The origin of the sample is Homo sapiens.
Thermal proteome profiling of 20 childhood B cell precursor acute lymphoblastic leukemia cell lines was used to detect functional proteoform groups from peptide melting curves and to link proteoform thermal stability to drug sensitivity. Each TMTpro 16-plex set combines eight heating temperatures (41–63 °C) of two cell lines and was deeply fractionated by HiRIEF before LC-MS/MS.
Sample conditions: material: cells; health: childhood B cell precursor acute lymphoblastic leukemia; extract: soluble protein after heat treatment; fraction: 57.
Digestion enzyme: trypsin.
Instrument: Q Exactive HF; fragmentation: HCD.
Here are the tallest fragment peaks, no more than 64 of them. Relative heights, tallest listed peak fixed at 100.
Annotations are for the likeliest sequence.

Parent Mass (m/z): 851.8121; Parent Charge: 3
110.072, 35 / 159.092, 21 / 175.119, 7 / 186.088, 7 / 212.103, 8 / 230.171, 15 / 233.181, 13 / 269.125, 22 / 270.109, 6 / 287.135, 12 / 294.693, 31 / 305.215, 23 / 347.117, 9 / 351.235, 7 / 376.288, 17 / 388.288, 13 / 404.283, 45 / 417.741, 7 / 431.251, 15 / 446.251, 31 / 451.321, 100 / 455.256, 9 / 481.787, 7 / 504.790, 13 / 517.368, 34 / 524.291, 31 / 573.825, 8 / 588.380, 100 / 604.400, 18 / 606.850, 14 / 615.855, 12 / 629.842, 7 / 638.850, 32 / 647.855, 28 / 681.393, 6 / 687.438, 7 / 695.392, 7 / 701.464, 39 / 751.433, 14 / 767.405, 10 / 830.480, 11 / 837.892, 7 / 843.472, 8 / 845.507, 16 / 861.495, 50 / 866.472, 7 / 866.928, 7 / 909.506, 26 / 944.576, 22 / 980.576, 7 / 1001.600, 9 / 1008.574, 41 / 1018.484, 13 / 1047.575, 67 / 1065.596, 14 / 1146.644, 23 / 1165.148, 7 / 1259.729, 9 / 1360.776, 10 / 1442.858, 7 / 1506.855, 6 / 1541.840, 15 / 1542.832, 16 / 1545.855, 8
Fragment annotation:
ion	m/z
y1 +K[+304.2071]	451.321
y2 +H	588.380
y2++	294.693
y3 +L	701.464
y3++	351.235
y4 +C[+57.0215]	861.495
y4++	431.251
y5 +W	1047.575
y5++	524.291
y6 +V	1146.644
y6++	573.825
y7 +L	1259.729
y8 +T	1360.776
y10 +GQ	1545.855
b1 +[+304.2071]-V	404.283
b2 +L	517.368
b3 +S	604.400
b4 +M[+15.9949]	751.433
b6 +TG	909.506
b7 +V	1008.574
b8 +G	1065.596
b12	1506.855
b4-CH4SO	687.438
b6-CH4SO	845.507
b7-CH4SO	944.576
b8-CH4SO	1001.600
b12-CH4SO	1442.858
a1	376.288
a7	980.576
parent-CH4SO+++	830.480
int(GQ)	186.088
int(GQT-H2O)	269.125
int(GQT)	287.135
int(WC[+57.0215])	347.117
immonium H	110.072
immonium W	159.092
cleaved tag	305.215
Interpretation: [+304.2071]-VLSM[+15.9949]TGVGQTLVWC[+57.0215]LHK[+304.2071] [0.99]
Chemical formula: C102[13C]14H191N25[15N]4O30S2 | Calculated monoisotopic mass: 2552.4104 Da | Precursor mass error: +1.6 ppm | Share of listed intensity explained: 74% | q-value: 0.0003 | Protein match: GTP cyclohydrolase 1 feedback regulatory protein (GCHFR, P30047) | Protein's organism: Homo sapiens | Residues the ladder does not order: T5-G6